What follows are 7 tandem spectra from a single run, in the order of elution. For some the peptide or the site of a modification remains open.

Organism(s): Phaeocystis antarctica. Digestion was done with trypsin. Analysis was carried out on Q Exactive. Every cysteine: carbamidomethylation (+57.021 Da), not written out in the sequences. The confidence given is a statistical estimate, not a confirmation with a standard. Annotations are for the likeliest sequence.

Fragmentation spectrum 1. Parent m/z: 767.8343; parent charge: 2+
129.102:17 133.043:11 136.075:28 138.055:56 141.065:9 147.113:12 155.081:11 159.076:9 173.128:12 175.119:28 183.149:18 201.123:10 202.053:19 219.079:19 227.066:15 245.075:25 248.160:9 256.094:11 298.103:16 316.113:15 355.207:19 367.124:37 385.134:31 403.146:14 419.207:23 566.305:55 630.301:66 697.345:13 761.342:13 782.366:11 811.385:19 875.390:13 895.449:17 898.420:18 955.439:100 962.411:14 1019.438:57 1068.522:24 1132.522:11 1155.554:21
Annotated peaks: 129.102 y(1)-18; 133.043 Imm-C(cam); 136.075 Imm-Y; 147.113 y(1); 155.081 b(2)-64; 219.079 b(2); 248.160 y(2); 782.366 y(6); 895.449 y(7)
Best hit: AM[Oxidation]CCVLENYQTK picked at isotope +2
Assignment confidence: 0.85
Competing matches: another sequence or form (0.15)
Protein match: serine--tRNA ligase (PANT1444_LOCUS15412, A0A7S0F1D6); Residues: 401-412

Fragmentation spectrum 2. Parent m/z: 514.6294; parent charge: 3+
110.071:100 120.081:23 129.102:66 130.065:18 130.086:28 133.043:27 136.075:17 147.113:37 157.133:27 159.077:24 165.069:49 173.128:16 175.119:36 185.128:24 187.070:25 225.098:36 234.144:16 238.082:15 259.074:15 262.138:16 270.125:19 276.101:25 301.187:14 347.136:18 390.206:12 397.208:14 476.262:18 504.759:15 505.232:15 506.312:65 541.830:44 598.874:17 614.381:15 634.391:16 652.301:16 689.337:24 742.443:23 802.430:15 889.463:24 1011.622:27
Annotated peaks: 129.102 y(1)-18; 130.086 y(1)-17; 147.113 y(1); 259.074 b(2)-17; 262.138 y(2); 276.101 b(2); 347.136 b(3); 506.312 y(9)^2; 541.830 y(10)^2; 1011.622 y(9)
Best hit: M[Oxidation]QAIAPAAK[Trimethyl]VLQDK
Assignment confidence: 0.80
Competing matches: another sequence or form (0.20)

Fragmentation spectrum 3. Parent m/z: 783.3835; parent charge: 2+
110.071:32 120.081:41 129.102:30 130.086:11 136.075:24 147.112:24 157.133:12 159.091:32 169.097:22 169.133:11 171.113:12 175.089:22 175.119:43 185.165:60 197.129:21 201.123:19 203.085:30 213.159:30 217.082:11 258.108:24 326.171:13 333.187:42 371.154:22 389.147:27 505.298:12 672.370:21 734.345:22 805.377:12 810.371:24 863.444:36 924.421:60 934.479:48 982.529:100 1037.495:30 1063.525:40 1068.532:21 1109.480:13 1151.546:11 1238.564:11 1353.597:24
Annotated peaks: 129.102 y(1)-18; 130.086 y(1)-17; 147.112 y(1); 175.089 a(2); 203.085 b(2); 258.108 int AAD; 389.147 b(4); 505.298 y(5); 863.444 y(9); 934.479 y(10); 1063.525 y(11)
Best hit: MAADLEAGSVDSSALK picked at isotope +1
Assignment confidence: 0.90
Protein match: ATP synthase subunit d, mitochondrial (PANT1444_LOCUS17895, A0A7S0HXQ8); Residues: 53-68

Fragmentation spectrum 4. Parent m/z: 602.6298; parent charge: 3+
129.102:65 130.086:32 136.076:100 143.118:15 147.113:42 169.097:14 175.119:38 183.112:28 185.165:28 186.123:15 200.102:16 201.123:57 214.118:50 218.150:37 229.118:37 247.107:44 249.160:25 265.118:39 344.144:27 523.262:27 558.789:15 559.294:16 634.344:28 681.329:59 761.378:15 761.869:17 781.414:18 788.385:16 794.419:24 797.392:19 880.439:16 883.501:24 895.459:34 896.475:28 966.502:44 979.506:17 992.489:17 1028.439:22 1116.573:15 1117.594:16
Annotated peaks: 129.102 y(1)-18; 130.086 y(1)-17; 136.076 Imm-Y; 147.113 y(1); 186.123 a(3); 201.123 y(2)-17; 214.118 b(3); 218.150 y(2); 558.789 y(10)^2; 559.294 y(10)^2 isotope; 880.439 y(8); 979.506 y(9); 1116.573 y(10)
Best hit: GGVASGFNHVE[Methyl]EGAYVAK
Assignment confidence: 0.20
Competing matches: GGVASGFNHVEE[Methyl]GAYVAK (0.20); another sequence or form (0.60)

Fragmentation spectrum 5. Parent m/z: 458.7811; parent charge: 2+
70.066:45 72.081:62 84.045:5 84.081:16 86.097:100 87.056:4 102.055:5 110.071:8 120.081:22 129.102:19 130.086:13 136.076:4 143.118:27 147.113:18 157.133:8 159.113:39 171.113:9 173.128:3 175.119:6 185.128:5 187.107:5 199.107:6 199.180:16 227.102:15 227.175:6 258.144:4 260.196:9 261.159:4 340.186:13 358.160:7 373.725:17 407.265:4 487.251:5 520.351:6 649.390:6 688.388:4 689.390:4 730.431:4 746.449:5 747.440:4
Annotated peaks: no ion series assigned
Best hit: no reliable match

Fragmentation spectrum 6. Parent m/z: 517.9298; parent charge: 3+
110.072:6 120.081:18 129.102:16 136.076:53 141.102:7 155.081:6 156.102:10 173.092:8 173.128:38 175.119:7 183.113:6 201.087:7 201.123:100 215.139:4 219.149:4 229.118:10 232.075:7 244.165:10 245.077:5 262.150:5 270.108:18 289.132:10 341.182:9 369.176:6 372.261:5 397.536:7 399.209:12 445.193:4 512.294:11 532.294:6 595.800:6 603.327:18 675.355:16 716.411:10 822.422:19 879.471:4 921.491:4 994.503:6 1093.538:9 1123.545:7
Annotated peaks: 110.072 Imm-H; 120.081 Imm-F; 136.076 Imm-Y; 173.092 a(2); 175.119 y(1); 201.087 b(2); 262.150 y(2); 270.108 int PGD; 399.209 y(3); 512.294 y(4); 675.355 y(5); 822.422 y(6)
Best hit: EAFPGDIFYLHSR
Assignment confidence: 0.90

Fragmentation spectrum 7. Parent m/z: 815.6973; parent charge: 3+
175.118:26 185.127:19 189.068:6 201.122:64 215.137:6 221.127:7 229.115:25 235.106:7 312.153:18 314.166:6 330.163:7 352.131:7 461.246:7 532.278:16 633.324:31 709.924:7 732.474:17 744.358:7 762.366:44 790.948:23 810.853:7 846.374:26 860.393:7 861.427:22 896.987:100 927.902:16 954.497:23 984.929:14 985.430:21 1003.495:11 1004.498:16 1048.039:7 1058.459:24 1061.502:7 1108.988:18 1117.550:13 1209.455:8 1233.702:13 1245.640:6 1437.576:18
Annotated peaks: 175.118 y(1); 201.122 a(2); 215.137 int IT; 229.115 b(2); 235.106 int YA; 312.153 b(3)-18; 330.163 b(3); 461.246 y(4); 532.278 y(5); 633.324 y(6); 744.358 y(7)-18; 762.366 y(7); 810.853 y(15)^2; 846.374 y(16)^2; 861.427 y(8); 927.902 y(17)^2; 984.929 y(18)^2; 985.430 y(18)^2 isotope; 1058.459 y(19)^2; 1108.988 y(20)^2; 1437.576 b(13)
Best hit: DITFNYASTDTADFVETATANR and a sodium ion in place of a proton (+21.982 Da), position not fixed by the fragments
Assignment confidence: 0.90
Protein match: Ribulose bisphosphate carboxylase large chain (rbcL, G9FID8); Residues: 467-488